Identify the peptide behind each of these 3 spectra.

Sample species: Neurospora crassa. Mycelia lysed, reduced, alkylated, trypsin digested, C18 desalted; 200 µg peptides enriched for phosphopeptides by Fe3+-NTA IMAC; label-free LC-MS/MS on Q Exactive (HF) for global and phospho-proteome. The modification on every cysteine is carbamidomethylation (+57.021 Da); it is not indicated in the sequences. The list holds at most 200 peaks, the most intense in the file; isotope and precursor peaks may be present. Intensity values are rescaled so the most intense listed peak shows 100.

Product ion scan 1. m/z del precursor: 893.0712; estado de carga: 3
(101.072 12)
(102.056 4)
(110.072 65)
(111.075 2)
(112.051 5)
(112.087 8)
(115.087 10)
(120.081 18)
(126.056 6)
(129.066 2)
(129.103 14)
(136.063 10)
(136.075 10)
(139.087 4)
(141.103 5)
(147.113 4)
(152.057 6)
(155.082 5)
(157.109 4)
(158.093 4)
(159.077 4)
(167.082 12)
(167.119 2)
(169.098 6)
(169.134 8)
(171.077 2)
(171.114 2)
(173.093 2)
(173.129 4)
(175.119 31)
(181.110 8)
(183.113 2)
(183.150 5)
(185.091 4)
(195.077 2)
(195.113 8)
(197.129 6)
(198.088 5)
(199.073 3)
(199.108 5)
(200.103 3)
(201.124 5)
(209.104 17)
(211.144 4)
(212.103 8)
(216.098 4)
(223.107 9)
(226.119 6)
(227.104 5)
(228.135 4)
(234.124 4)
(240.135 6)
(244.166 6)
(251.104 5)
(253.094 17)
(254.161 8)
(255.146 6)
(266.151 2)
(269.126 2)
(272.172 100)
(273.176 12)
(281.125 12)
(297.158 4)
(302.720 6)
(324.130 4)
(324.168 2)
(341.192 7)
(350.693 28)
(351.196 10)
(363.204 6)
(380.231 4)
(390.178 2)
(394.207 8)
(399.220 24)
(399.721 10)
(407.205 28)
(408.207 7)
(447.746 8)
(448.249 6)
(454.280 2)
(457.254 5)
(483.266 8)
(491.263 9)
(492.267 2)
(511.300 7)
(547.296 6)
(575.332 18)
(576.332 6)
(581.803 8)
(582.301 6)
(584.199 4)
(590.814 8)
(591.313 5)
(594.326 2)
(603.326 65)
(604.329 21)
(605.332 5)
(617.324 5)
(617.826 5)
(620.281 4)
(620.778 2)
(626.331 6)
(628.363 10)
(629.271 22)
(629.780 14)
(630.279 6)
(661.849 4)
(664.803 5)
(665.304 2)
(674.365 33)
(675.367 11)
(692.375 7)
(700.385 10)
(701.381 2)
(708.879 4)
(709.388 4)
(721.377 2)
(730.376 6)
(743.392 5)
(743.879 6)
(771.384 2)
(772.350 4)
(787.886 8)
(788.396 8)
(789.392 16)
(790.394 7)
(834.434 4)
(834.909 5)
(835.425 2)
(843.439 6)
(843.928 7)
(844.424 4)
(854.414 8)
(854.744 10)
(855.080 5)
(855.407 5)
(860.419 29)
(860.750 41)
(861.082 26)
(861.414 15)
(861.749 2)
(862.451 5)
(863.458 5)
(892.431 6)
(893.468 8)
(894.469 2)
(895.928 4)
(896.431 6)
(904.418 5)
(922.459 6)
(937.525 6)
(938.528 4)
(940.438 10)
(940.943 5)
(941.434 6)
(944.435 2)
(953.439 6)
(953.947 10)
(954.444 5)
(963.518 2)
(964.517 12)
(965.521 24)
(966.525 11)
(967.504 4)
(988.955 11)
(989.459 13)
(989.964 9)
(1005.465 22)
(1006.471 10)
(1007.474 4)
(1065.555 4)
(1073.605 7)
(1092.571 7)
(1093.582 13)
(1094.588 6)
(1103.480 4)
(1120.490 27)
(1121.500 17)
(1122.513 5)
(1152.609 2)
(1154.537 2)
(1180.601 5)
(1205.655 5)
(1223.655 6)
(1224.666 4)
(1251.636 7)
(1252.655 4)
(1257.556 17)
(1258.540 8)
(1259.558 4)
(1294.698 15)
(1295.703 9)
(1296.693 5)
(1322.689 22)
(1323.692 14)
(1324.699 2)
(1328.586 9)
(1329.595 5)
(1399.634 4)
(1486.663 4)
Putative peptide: SYRPVPPPAQSAAHDTDDYGIS[Phospho]PR, 0.99
Bonds covered: 17 of 23
Neutral mass: 2676.192 Da
Marked peaks: immonium Q 101.072, immonium H 110.072, immonium H M+1 111.075, immonium R-NH3 112.087, immonium Y 136.075, int(PA-CO) 141.103, y1-H2O 157.109, y1-NH3 158.093, int(SA) 159.077, int(PP-CO) 167.119, int(PA) 169.098, int(PV-CO) 169.134, int(GI) 171.114, y1 175.119, int(AH-CO) 181.110, int(PP) 195.113, int(PV) 197.129, int(QS-H2O) 198.088, int(AQ) 200.103, int(AH) 209.104, int(QS) 216.098, a2 223.107, b2 251.104, int(HD) 253.094, y2-H2O 254.161, y2-NH3 255.146, int(PPA) 266.151, y2 272.172, y2 M+1 273.176, int(PAQ) 297.158, int(AHD) 324.130, y3-H3PO4 341.192, b6^2 350.693, b6^2 M+1 351.196, int(PPPA) 363.204, b3-NH3 390.178, int(PPAQ) 394.207, b7^2 399.220, b7^2 M+1 399.721, b3 407.205, b3 M+1 408.207, b8^2 447.746, b8^2 M+1 448.249, y4-H3PO4 454.280, b9^2 483.266, int(PPPAQ) 491.263, int(PPPAQ) M+1 492.267, y5-H3PO4 511.300, b10^2 547.296, a5 575.332, a5 M+1 576.332, b11-H2O^2 581.803, b11-H2O^2 M+1 582.301, b11^2 590.814, b11^2 M+1 591.313, b5 603.326, b5 M+1 604.329, b5 M+2 605.332, b12-H2O^2 617.324, b12-H2O^2 M+1 617.826, b12^2 626.331, b13^2 661.849, y12-H3PO4^2 664.803, y12-H3PO4^2 M+1 665.304, y6-H3PO4 674.365, y6-H3PO4 M+1 675.367, b6 700.385, b6 M+1 701.381, b14-H2O^2 721.377, b14^2 730.376, b15^2 787.886, b15^2 M+1 788.396, y7-H3PO4 789.392, y7-H3PO4 M+1 790.394, prec-H3PO4^3 860.419, prec-H3PO4^3 M+1 860.750, prec-H3PO4^3 M+2 861.082, prec-H3PO4^3 M+3 861.414, b17^2 895.928, b17^2 M+1 896.431, y8-H3PO4 904.418, a9 937.525, a9 M+1 938.528, y18-H3PO4^2 940.438, y18-H3PO4^2 M+1 940.943, y18-H3PO4^2 M+2 941.434, b18-H2O^2 944.435, b18^2 953.439, b18^2 M+1 953.947, b18^2 M+2 954.444, b9 965.521, b9 M+1 966.525, y19-H3PO4^2 988.955, y19-H3PO4^2 M+1 989.459, y19-H3PO4^2 M+2 989.964, y9-H3PO4 1005.465, y9-H3PO4 M+1 1006.471, y9-H3PO4 M+2 1007.474, b10 1093.582, b10 M+1 1094.588, y10-H3PO4 1120.490, y10-H3PO4 M+1 1121.500, y10-H3PO4 M+2 1122.513, b22-H3PO4^2 1154.537, y11-H3PO4 1257.556, y11-H3PO4 M+1 1258.540, y11-H3PO4 M+2 1259.558, a13 1294.698, a13 M+1 1295.703, a13 M+2 1296.693, b13 1322.689, b13 M+1 1323.692, b13 M+2 1324.699, y12-H3PO4 1328.586, y12-H3PO4 M+1 1329.595, y13-H3PO4 1399.634, y14-H3PO4 1486.663

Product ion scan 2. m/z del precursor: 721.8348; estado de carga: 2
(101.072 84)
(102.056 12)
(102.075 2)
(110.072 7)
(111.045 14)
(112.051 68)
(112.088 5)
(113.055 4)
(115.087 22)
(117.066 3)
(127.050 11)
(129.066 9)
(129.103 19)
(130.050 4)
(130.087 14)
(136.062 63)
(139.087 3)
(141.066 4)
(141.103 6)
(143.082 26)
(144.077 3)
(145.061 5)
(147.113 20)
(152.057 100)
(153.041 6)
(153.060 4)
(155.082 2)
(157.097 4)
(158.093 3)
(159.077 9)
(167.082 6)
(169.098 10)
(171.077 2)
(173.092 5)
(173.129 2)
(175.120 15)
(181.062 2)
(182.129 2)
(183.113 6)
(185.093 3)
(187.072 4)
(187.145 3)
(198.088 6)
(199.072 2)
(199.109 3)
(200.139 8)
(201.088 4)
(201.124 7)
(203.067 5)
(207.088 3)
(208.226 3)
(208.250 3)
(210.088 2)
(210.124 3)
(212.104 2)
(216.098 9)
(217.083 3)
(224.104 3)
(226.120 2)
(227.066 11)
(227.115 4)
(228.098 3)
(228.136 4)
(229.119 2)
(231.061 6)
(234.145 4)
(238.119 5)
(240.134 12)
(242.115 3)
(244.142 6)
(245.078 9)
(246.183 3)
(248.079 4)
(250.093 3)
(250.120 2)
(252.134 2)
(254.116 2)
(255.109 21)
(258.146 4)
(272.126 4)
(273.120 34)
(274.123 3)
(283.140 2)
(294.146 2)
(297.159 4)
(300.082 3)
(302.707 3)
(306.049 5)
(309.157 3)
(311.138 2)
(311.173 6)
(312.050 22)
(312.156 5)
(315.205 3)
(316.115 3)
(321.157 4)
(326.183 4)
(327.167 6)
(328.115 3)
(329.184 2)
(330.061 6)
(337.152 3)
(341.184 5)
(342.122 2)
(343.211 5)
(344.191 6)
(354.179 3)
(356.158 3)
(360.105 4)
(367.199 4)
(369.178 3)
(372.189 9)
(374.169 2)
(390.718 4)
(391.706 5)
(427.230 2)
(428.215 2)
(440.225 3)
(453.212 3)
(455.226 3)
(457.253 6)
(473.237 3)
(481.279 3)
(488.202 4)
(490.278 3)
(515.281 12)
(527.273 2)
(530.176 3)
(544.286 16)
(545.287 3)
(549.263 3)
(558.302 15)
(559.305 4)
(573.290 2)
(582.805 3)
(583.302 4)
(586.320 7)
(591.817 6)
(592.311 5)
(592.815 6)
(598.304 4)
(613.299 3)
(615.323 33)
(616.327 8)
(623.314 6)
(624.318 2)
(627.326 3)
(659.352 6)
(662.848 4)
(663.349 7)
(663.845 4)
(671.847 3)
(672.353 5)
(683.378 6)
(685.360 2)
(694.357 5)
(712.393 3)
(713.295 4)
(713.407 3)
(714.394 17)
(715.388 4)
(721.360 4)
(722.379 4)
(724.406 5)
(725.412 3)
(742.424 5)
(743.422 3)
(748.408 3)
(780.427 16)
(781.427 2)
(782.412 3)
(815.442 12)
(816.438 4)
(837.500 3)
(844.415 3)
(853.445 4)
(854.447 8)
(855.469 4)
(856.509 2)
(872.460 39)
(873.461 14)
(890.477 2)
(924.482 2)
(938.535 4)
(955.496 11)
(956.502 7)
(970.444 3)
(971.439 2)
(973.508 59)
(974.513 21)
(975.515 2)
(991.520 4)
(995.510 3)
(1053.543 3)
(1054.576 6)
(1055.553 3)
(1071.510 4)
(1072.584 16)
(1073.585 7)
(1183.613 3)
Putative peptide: GSQVTGTVASNVS[Phospho]R, 0.98
Bonds covered: 7 of 13
Neutral mass: 1441.655 Da
Marked peaks: immonium Q 101.072, immonium Q M+1 102.075, immonium R-NH3 112.088, a2 117.066, b2-H2O 127.050, b2 145.061, y1-NH3 158.093, y1 175.120, int(VTG-H2O) 240.134, y2-H3PO4 244.142, b3-H2O 255.109, int(VTG) 258.146, b3 273.120, b3 M+1 274.123, int(QVT-H2O) 311.173, int(QVT) 329.184, y2 342.122, y3-H3PO4 343.211, a4 344.191, b4-H2O 354.179, b4 372.189, b5-H2O 455.226, y4-H3PO4 457.253, b5 473.237, y5-H3PO4 544.286, y5-H3PO4 M+1 545.287, b7-H2O 613.299, y6-H3PO4 615.323, y6-H3PO4 M+1 616.327, y6 713.295, y7-H3PO4 714.394, y7-H3PO4 M+1 715.388, y8-H3PO4 815.442, y8-H3PO4 M+1 816.438, y9-H3PO4 872.460, y9-H3PO4 M+1 873.461, y9 970.444, y9 M+1 971.439, y10-H3PO4 973.508, y10-H3PO4 M+1 974.513, y10-H3PO4 M+2 975.515, y11-H3PO4 1072.584, y11-H3PO4 M+1 1073.585

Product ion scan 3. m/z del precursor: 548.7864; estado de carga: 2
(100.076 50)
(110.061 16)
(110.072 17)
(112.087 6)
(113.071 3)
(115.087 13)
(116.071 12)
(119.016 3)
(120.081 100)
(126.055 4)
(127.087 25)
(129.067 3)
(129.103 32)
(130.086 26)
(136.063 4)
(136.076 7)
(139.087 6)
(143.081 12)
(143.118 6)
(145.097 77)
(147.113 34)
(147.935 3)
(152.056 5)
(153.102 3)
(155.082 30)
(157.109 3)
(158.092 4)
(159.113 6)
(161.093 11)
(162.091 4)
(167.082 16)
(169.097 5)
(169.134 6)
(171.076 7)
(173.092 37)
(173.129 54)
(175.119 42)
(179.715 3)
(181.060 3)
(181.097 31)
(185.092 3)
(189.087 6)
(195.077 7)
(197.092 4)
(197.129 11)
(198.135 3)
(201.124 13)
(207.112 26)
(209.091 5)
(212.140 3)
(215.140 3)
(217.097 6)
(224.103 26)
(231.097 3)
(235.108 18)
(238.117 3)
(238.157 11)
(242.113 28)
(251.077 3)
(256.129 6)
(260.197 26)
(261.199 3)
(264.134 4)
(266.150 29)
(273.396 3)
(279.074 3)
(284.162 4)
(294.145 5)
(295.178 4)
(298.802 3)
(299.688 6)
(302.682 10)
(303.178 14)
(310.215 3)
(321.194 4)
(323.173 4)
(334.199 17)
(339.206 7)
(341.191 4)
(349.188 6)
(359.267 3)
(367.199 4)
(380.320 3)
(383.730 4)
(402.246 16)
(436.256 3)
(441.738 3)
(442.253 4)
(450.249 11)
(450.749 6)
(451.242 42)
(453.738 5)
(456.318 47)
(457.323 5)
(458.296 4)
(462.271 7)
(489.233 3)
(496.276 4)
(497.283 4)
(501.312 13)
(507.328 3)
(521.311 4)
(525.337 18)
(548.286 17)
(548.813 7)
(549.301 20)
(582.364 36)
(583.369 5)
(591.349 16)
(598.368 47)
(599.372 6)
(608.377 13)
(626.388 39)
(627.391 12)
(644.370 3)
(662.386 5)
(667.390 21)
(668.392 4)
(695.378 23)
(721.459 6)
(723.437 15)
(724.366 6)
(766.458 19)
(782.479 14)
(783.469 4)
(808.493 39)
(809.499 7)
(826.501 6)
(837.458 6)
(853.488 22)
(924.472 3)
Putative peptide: ATSLTS[Phospho]PVLK, 0.95
Bonds covered: 6 of 9
Neutral mass: 1095.558 Da
Marked peaks: y1-H2O 129.103, y1-NH3 130.086, a2 145.097, y1 147.113, b2-H2O 155.082, b2 173.092, b3-H2O 242.113, y2 260.197, y2 M+1 261.199, int(PVL) 310.215, y3 359.267, y8-H2O^2 453.738, y4 456.318, y4 M+1 457.323, y5-H3PO4 525.337, y6-H3PO4 626.388, y6-H3PO4 M+1 627.391, y6 724.366, y8-H3PO4 826.501, y8 924.472